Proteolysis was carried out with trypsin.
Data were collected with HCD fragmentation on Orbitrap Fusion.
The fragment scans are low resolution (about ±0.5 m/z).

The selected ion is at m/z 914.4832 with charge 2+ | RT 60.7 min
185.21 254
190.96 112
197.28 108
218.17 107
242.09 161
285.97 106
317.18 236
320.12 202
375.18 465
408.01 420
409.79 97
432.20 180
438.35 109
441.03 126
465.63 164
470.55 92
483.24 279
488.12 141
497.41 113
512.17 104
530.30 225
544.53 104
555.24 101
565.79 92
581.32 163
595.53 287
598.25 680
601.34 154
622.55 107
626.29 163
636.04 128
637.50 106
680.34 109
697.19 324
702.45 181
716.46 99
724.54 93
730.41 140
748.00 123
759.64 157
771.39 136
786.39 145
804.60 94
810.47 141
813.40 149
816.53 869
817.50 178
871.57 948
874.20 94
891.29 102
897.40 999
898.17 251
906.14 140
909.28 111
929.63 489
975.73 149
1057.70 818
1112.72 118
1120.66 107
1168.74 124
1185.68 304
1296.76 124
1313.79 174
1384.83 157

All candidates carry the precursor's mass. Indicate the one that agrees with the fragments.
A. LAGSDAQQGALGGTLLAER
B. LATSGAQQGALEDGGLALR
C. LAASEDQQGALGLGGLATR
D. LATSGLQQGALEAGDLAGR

A

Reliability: 0.99
Ion assignments: 185.21 b2+ | 242.09 b3+ | 375.18 y3+ | 465.63 y9++ | 601.34 y5+ | 626.29 b7-NH3+ | 702.45 y6+ | 759.64 y7+ | 771.39 b8+ | 810.47 b9-H2O+ | 816.53 y8+ | 817.50 y8+ M+1 | 929.63 y9+ | 1057.70 y11+ | 1168.74 y12-NH3+ | 1185.68 y12+ | 1296.76 y13-NH3+ | 1313.79 y13+ | 1384.83 y14+